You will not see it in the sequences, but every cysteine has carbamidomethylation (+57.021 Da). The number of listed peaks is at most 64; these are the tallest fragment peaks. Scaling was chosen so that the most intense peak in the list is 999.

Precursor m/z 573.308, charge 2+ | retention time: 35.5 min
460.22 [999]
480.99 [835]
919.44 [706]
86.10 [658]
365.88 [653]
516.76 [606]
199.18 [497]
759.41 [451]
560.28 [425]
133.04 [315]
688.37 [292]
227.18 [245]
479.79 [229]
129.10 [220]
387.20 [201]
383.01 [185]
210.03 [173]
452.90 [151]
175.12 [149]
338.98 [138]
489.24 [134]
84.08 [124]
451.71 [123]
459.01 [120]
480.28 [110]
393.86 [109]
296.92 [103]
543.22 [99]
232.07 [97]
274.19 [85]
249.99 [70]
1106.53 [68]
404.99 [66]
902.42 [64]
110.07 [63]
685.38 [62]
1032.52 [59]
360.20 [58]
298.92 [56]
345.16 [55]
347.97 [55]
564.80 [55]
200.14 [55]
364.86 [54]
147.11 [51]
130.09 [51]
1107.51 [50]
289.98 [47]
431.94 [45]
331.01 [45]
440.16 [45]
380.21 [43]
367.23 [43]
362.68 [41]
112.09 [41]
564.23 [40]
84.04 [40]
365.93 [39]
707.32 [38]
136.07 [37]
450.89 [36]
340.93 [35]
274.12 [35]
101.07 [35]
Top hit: ILCAKAENAR, 99%
Formula: C47H84N16O15S; Monoisotopic mass: 1144.6023 Da; Bond coverage: 8 of 9; Species: Homo sapiens; Order taken from the database: N8-A9
Identified fragments:
84.04	imm(E-H2O)
84.08	imm(K-NH3)
86.10	imm(L/I)
112.09	imm(R-NH3)
133.04	imm(C(cam))
175.12	y1
199.18	a2
200.14	AK internal
227.18	b2
232.07	CA internal
274.12	LC internal
345.16	LCA internal
360.20	y3
380.21	y7(2+)
387.20	b3
451.71	y8-NH3(2+)
460.22	y8(2+)
489.24	y4
516.76	y9(2+)
560.28	y5
564.80	precursor-NH3(2+)
688.37	y6
759.41	y7
902.42	y8-NH3
919.44	y8
1032.52	y9

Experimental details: Species listed for the study: Homo sapiens and Mus musculus. Peptides were generated by digestion with trypsin. The peptides were measured on Q Exactive.